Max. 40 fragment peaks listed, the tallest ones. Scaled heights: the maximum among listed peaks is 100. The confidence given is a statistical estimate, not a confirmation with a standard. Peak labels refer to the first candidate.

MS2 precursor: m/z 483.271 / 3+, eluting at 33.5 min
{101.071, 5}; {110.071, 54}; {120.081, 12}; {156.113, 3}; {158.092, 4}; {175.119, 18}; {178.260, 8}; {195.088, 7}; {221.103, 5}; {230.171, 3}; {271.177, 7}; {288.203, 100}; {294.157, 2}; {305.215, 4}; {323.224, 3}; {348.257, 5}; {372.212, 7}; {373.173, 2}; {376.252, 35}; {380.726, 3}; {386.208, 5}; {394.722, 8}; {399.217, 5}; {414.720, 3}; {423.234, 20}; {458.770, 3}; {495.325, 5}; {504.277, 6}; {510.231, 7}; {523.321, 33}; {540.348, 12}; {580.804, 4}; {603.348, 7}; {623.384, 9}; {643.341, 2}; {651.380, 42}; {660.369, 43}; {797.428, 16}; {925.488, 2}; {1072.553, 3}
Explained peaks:
- y2, 288.203
- H immonium, 110.071
- y6, 660.369
- b3, 651.380
- b1, 376.252
- b2, 523.321
- b5²⁺, 423.234
- y1, 175.119
- y7, 797.428
- F immonium, 120.081
- a3, 623.384
- b4²⁺, 394.722
- y5, 603.348
- internal-HG, 195.088
- y2-NH3, 271.177
- y4, 504.277
- a2, 495.325
- y3-NH3, 386.208
- Q immonium, 101.071
- y7²⁺, 399.217
- a1, 348.257
- intact tag, 305.215
- y1-NH3, 158.092
- b8²⁺, 580.804
- b5-NH3²⁺, 414.720
- y9, 1072.553
- internal-HGV, 294.157
- y6-NH3, 643.341
- internal-GVTD, 373.173
- y8, 925.488
Likeliest peptide: (tmtpro)-AFQHGVTDLR
Probability correct: 0.99
Chemical formula: C58[13C]7H103N17[15N]2O18
Calculated monoisotopic mass: 1446.7904 Da
Intensity explained: 90%
Observed mass: 1446.791 Da
Order not shown by the fragments: T7-D8

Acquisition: The specimen is from Mus musculus. Cleaved with trypsin. Fragmentation was carried out by HCD, with Orbitrap Fusion Lumos as the instrument.